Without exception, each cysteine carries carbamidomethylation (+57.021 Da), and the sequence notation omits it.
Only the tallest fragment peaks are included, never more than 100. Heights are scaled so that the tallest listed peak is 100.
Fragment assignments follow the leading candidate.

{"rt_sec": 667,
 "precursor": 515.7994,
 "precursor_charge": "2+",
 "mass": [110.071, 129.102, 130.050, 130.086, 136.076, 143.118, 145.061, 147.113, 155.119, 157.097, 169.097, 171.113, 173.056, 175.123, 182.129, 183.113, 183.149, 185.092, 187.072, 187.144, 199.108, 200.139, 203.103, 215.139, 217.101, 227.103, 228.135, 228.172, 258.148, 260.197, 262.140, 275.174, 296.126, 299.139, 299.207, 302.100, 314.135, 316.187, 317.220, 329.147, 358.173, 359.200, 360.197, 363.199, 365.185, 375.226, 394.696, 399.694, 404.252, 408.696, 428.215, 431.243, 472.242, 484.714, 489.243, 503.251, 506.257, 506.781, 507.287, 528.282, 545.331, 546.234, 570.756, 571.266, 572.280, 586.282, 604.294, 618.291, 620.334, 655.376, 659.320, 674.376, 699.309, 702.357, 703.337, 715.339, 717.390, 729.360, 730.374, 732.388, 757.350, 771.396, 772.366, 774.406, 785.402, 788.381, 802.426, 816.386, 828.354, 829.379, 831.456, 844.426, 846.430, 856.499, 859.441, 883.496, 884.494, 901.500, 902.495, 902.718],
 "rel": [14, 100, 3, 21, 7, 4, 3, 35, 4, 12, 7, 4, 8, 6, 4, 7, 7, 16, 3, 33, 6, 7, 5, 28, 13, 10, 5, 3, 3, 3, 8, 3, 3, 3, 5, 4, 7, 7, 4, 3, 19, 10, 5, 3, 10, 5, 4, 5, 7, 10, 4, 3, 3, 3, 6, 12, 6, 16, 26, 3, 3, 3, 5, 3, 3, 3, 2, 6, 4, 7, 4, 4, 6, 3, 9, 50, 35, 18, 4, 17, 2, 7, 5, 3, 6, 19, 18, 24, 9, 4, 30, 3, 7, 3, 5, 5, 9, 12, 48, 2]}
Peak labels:
| m/z | ion |
|---|---|
| 147.113 | y1 |
| 260.197 | y2 |
| 317.220 | y3 |
| 404.252 | y4 |
| 732.388 | y7 |
| 831.456 | y8 |
| 902.495 | y9 |
| 200.139 | b2 |
| 299.207 | b3 |
| 528.282 | b5 |
| 771.396 | b8 |
| 884.494 | b9 |
| 129.102 | y1-H2O |
| 130.086 | y1-NH3 |
| 182.129 | b2-H2O |
| 183.113 | b2-NH3 |
| 507.287 | p-NH3^2+ |
| 329.147 | int(VND) |
| 428.215 | int(VNDV) |
Peptide matches:
1. KAVNDVSGLK [0.99]
Elemental formula: C44H79N13O15
Precursor error: +2.3 ppm
Bond coverage: 8 of 9
Source protein: Probable rRNA-processing protein EBP2 (Ebna1bp2, Q9D903)
Species: Mus musculus

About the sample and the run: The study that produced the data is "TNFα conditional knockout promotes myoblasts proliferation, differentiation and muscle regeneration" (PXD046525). The biological source of the sample is Mus musculus. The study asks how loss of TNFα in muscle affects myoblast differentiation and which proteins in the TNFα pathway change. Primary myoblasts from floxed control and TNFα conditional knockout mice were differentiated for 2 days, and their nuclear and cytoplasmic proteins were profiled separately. The sample: material: primary myoblasts; genotype: floxed control (Tnf flox); time: 2 days differentiation; extract: nuclear protein fraction. Digest: trypsin. The fragmentation method was HCD, and the measurements were made on Orbitrap Exploris 480.